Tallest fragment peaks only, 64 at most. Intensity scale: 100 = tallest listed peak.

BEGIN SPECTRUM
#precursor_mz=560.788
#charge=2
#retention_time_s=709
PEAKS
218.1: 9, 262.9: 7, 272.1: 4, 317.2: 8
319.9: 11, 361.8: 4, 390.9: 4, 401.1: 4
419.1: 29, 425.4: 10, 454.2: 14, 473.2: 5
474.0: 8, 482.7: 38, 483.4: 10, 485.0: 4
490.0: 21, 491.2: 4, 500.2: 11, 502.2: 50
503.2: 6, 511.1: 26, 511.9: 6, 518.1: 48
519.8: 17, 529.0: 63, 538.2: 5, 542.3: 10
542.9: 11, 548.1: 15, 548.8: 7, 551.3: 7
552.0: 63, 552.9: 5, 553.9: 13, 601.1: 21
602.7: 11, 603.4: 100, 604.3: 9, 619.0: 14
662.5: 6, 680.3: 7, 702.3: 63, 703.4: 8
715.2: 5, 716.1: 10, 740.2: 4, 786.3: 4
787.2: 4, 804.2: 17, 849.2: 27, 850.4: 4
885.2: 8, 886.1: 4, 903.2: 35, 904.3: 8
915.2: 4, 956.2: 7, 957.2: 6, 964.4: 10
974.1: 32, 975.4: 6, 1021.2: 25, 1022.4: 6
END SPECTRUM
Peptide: VGDM[Oxidation]VTGQVAK, probability 0.99
Molecular formula: C46H81N13O17S | Intensity explained: 72% | Bonds covered: 9 of 10 | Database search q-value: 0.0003 | Source protein: 30S ribosomal protein S1 (Amuc_0247, B2UME1) | Organism: Akkermansia muciniphila | Neutral mass: 1119.561 Da
Marked peaks:
* 218.1 = y2
* 272.1 = b3
* 317.2 = y3
* 390.9 = a4
* 401.1 = b4-H2O
* 419.1 = b4
* 425.4 = y8 2+
* 482.7 = y9 2+
* 490.0 = a5
* 500.2 = b5-H2O
* 502.2 = y5
* 503.2 = y5 13C
* 511.1 = y10 2+
* 518.1 = b5
* 552.0 = precursor-H2O 2+
* 601.1 = b6-H2O
* 603.4 = y6
* 604.3 = y6 13C
* 619.0 = b6
* 702.3 = y7
* 703.4 = y7 13C
* 786.3 = b8-H2O
* 804.2 = b8
* 849.2 = y8
* 850.4 = y8 13C
* 885.2 = b9-H2O
* 886.1 = b9-H2O 13C
* 903.2 = b9
* 904.3 = b9 13C
* 956.2 = b10-H2O
* 964.4 = y9
* 974.1 = b10
* 1021.2 = y10
* 1022.4 = y10 13C

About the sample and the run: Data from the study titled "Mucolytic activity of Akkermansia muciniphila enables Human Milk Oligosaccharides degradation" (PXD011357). Taxonomy: Akkermansia muciniphila ATCC BAA-835. Conditions of this sample: strain: Muc T (ATCC BAA-835); material: cells; genotype: wild type; medium: basal medium with 0.5% purified mucin; time: 15 h. Proteins were digested with trypsin. Fragmentation by CID; spectra measured on LTQ Orbitrap. Fragment m/z values are accurate only to about 0.5.